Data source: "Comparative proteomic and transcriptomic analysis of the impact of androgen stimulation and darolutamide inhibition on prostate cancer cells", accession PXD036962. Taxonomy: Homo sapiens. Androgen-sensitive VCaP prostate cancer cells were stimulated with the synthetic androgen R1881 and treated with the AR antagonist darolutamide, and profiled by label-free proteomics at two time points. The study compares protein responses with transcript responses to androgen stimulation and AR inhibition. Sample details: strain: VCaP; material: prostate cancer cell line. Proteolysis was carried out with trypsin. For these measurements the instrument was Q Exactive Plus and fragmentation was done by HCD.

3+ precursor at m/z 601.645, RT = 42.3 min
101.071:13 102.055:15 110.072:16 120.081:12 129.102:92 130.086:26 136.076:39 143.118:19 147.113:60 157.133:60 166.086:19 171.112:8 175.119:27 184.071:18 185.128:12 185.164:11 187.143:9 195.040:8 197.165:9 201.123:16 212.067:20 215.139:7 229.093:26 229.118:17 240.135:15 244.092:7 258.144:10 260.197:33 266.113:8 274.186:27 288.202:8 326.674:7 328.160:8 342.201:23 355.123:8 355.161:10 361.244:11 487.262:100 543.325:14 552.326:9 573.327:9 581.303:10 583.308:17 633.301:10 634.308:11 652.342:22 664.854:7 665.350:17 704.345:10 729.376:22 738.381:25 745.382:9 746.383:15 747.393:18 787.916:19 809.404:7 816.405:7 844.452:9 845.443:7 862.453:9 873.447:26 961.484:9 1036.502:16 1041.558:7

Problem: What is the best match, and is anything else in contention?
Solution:
* NNVEQDLKEKEDTIK [99%]

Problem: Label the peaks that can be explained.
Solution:
147.113,y1
260.197,y2
361.244,y3
862.453,y7
738.381,y12++
787.916,y13++
229.093,b2
328.160,b3
129.102,y1-H2O
130.086,y1-NH3
487.262,y8-NH3++
664.854,y11-H2O++
665.350,y11-NH3++
729.376,y12-H2O++
212.067,b2-NH3
101.071,imm(Q)
102.055,imm(E)